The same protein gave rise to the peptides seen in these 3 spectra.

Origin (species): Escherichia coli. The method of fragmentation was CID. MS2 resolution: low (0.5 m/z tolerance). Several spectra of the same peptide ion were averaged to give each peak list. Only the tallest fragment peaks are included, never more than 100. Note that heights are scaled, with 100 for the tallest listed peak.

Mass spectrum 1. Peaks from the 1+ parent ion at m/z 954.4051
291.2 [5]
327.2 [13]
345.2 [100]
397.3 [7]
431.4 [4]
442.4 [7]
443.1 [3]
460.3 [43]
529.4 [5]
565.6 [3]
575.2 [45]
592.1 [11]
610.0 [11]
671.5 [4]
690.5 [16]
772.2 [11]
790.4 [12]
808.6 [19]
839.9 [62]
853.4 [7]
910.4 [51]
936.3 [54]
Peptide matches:
1) TYDDDPTK	99%
Fragment matches: y(3)-H2O 327.2; y(3) 345.2; y(4) 460.3; y(5) 575.2; b(5)-H2O 592.1; b(5) 610.0; y(6) 690.5; b(7)-H2O 790.4; b(7) 808.6; y(7) 853.4; precursor-H2O 936.3

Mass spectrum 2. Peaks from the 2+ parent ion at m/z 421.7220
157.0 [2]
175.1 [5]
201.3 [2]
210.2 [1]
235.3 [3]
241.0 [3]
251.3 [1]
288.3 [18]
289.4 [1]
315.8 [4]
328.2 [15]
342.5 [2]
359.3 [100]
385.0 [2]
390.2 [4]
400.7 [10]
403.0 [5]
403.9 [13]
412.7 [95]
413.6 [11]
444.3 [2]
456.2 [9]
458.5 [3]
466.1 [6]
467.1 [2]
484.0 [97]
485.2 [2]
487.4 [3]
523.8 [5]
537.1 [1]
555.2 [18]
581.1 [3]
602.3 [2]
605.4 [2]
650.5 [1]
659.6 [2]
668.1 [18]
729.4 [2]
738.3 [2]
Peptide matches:
1) Q(-17.03)ESGVALR	99%
Fragment matches: y(1)-H2O 157.0; y(1) 175.1; b(2) 241.0; y(2) 288.3; b(3) 328.2; y(3) 359.3; precursor-H2O 2+ 412.7; a(5) 456.2; b(5)-H2O 466.1; b(5) 484.0; b(6) 555.2; y(6) 602.3; b(7) 668.1

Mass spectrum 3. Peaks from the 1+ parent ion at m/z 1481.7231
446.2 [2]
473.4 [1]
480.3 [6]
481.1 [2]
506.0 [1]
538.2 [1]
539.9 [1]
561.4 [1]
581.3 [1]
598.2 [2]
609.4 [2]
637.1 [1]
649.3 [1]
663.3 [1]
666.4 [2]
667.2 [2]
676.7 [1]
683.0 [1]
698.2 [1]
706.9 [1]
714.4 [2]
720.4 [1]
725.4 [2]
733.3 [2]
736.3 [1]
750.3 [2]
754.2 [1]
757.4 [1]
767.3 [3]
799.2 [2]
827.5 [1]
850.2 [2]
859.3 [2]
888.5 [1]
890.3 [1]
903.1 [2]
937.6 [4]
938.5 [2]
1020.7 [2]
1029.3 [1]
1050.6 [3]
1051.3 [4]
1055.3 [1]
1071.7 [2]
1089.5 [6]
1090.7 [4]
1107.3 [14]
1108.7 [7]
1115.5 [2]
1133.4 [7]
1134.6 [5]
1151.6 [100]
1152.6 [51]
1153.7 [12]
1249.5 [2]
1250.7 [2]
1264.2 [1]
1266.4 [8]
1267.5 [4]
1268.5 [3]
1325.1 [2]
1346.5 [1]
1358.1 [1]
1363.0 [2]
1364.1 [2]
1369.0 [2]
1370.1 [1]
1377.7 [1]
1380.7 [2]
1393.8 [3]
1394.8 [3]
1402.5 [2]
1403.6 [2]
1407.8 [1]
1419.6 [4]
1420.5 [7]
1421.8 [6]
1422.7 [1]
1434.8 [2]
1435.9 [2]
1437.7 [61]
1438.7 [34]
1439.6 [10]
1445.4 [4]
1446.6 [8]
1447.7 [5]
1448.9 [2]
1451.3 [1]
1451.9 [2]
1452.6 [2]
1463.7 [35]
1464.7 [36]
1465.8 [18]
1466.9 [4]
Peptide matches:
1) TNDTLAVTGEAFSR	99%
Fragment matches: y(10) 1050.6; y(11) 1151.6; y(11) M+1 1152.6; precursor-H2O 1463.7; precursor-NH3 1464.7

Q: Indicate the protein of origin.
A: L-cystine-binding protein TcyJ (tcyJ, P0AEM9).

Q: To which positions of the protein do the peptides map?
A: TYDDDPTK (175-182), TNDTLAVTGEAFSR (208-221), QESGVALR (222-229).

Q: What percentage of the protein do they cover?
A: Residue count: 30 covered of 266 total (11%).